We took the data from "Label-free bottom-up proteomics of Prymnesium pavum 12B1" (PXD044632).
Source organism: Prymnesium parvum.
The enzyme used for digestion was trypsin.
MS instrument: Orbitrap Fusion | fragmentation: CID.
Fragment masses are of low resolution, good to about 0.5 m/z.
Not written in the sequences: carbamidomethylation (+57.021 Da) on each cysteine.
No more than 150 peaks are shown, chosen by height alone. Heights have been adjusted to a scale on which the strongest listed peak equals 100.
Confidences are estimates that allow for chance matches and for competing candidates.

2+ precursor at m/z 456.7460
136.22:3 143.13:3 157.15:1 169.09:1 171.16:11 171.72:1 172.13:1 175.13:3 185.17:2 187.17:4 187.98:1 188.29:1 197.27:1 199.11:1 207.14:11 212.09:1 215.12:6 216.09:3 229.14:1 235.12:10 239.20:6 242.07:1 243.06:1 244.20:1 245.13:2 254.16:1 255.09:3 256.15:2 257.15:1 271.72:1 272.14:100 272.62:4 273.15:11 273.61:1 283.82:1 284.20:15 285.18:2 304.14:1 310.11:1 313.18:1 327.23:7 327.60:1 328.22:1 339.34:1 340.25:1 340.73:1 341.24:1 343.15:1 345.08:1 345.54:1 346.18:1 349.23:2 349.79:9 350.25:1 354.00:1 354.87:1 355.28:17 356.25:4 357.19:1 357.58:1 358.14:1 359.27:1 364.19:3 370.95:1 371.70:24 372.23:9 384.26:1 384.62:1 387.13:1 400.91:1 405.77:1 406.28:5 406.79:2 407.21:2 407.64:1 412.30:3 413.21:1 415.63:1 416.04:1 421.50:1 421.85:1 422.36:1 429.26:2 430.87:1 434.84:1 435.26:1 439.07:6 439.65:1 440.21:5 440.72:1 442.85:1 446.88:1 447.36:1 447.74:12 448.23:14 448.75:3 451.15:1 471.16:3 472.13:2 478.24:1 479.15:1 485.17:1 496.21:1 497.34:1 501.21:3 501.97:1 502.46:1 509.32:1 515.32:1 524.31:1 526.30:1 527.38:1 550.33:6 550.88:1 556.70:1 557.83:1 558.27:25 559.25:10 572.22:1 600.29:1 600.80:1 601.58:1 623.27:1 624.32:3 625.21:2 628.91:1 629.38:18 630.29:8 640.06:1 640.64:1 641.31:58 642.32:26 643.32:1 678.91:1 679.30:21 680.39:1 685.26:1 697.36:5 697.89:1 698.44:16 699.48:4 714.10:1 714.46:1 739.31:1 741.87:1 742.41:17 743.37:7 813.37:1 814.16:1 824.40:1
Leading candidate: VALAGNDPR
Estimated confidence: 99%
Also possible: none
Precursor error: -5.5 ppm
Protein: Glucosamine/galactosamine-6-phosphate isomerase domain-containing protein (AB1Y20_013779, A0AB34IE75)
Residues: 191-199
Species: Prymnesium parvum
Observed mass: 911.477 Da
Fragment annotation:
a2	143.13
b2	171.16
y1	175.13
y2-NH3	255.09
y2	272.14
b3	284.20
a4	327.23
b4	355.28
b4 13C	356.25
y7²⁺	371.70
b5	412.30
b5 13C	413.21
p-H2O²⁺	447.74
y4	501.21
y5	558.27
y5 13C	559.25
b7-NH3	624.32
b7-NH3 13C	625.21
y6	629.38
y6 13C	630.29
b7	641.31
b7 13C	642.32
y7	742.41
y7 13C	743.37